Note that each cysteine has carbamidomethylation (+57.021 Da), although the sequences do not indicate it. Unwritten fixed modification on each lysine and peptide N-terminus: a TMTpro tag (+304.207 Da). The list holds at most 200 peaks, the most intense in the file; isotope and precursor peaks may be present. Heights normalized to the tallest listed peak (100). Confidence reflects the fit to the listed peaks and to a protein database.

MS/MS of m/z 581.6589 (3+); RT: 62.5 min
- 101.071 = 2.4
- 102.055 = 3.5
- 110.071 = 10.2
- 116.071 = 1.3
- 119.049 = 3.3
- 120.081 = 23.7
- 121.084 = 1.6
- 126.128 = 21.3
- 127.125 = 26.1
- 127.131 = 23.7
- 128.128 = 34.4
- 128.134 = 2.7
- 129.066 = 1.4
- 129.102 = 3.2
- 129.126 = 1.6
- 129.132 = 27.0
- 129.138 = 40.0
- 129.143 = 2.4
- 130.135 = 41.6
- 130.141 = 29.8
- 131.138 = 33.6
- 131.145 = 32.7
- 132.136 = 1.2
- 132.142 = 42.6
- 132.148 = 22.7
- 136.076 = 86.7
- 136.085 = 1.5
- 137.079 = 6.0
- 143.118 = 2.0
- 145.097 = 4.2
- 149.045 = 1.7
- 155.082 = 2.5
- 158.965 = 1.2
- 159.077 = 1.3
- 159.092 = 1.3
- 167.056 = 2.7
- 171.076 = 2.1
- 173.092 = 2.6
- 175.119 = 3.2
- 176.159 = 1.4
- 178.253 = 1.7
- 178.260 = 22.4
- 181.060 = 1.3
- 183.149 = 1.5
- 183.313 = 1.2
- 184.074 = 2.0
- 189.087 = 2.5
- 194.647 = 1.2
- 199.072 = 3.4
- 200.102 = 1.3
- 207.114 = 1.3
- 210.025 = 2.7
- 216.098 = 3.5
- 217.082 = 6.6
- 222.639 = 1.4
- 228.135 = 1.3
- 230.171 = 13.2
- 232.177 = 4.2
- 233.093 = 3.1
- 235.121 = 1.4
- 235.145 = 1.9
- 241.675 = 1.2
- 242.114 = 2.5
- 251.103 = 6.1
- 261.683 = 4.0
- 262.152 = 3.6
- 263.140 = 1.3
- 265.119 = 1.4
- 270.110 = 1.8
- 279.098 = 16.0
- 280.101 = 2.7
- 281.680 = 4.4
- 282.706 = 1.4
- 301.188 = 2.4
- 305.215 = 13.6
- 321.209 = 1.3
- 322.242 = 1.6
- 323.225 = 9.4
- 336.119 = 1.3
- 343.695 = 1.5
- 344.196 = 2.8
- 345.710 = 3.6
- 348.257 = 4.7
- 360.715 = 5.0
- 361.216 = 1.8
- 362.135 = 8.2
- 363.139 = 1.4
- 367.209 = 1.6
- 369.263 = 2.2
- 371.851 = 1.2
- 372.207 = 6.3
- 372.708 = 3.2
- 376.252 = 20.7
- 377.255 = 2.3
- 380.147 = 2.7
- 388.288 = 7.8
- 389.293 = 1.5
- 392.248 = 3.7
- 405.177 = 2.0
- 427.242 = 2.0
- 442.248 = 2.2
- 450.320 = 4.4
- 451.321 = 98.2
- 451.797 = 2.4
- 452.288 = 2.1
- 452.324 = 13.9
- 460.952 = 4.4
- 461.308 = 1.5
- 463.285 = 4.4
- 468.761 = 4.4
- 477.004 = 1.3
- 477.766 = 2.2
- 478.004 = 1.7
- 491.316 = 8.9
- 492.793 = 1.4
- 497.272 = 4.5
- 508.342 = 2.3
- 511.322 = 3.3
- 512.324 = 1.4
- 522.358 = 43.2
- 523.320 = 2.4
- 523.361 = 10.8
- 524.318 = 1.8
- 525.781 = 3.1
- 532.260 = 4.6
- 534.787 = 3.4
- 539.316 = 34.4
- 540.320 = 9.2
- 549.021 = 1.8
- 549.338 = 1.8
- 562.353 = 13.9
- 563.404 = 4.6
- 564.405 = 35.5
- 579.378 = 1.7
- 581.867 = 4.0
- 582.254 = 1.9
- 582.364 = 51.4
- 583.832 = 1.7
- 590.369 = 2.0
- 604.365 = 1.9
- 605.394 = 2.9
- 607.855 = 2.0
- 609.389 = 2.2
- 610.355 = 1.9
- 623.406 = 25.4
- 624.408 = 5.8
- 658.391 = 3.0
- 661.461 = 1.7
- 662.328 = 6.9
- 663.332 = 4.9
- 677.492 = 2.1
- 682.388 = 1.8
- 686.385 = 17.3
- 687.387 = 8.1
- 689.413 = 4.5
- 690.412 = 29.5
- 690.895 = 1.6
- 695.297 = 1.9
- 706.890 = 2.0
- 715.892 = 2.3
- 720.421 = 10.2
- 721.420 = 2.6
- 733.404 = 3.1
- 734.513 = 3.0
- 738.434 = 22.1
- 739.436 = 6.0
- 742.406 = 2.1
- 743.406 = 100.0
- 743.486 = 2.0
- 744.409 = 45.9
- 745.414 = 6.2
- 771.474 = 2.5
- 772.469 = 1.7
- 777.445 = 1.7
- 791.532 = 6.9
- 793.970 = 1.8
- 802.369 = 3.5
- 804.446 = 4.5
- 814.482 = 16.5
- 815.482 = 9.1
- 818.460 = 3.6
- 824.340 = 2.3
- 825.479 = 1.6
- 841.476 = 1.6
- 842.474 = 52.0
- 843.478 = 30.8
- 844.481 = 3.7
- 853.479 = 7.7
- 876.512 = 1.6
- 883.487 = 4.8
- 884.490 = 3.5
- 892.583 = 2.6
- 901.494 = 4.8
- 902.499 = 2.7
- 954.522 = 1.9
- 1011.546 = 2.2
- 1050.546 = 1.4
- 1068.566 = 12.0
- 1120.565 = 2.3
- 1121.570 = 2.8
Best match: AYFGVYDTAK - 99%
Formula: C70[13C]14H125N13[15N]4O22
Monoisotopic mass: 1741.9536 Da
Error: +0.7 ppm
Backbone bonds with an ion: 9 of 9
Protein match: ADP/ATP translocase 1 (Slc25a4, P48962)
Measured neutral mass: 1741.955 Da
Cleavage: one end was not made by the enzyme
Order not fixed by the main ion series: none
Labelled peaks: 120.08 = imm(F); 121.08 = imm(F) isotope; 126.13 = reporter ion; 127.13 = reporter ion; 127.13 = reporter ion; 128.13 = reporter ion; 128.13 = reporter ion; 129.13 = reporter ion; 129.13 = reporter ion; 129.14 = reporter ion; 129.14 = reporter ion; 130.14 = reporter ion; 130.14 = reporter ion; 131.14 = reporter ion; 131.15 = reporter ion; 132.14 = reporter ion; 132.14 = reporter ion; 132.15 = reporter ion; 136.08 = imm(Y); 137.08 = imm(Y) isotope; 145.10 = int TA-CO; 155.08 = int TA-H2O; 173.09 = int TA; 189.09 = int DT-CO; 199.07 = int DT-H2O; 217.08 = int DT; 235.15 = int VY-CO; 251.10 = int YD-CO; 261.68 = y2 2+; 263.14 = int VY; 279.10 = int YD; 280.10 = int YD isotope; 305.22 = intact tag; 348.26 = a1; 360.72 = y4-H2O 2+; 361.22 = y4-H2O 2+ isotope; 362.14 = int YDT-H2O; 363.14 = int YDT-H2O isotope; 376.25 = b1; 377.26 = b1 isotope; 380.15 = int YDT; 442.25 = y5-H2O 2+; 451.32 = y1; 452.32 = y1 isotope; 511.32 = a2; 512.32 = a2 isotope; 522.36 = y2; 523.36 = y2 isotope; 539.32 = b2; 540.32 = b2 isotope; 605.39 = y3-H2O; 623.41 = y3; 624.41 = y3 isotope; 658.39 = a3; 686.39 = b3; 687.39 = b3 isotope; 720.42 = y4-H2O; 721.42 = y4-H2O isotope; 738.43 = y4; 739.44 = y4 isotope; 743.41 = b4; 744.41 = b4 isotope; 745.41 = b4 2nd isotope; 814.48 = a5; 815.48 = a5 isotope; 842.47 = b5; 843.48 = b5 isotope; 844.48 = b5 2nd isotope; 883.49 = y5-H2O; 884.49 = y5-H2O isotope; 901.49 = y5; 902.50 = y5 isotope; 1120.57 = b7; 1121.57 = b7 isotope

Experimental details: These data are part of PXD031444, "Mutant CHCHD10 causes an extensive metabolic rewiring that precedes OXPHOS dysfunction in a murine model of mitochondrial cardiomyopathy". The sample derives from Mus musculus. Recorded for this sample: material: heart. Digestion protease: trypsin. Acquisition details: instrument Orbitrap Fusion Lumos, fragmentation HCD.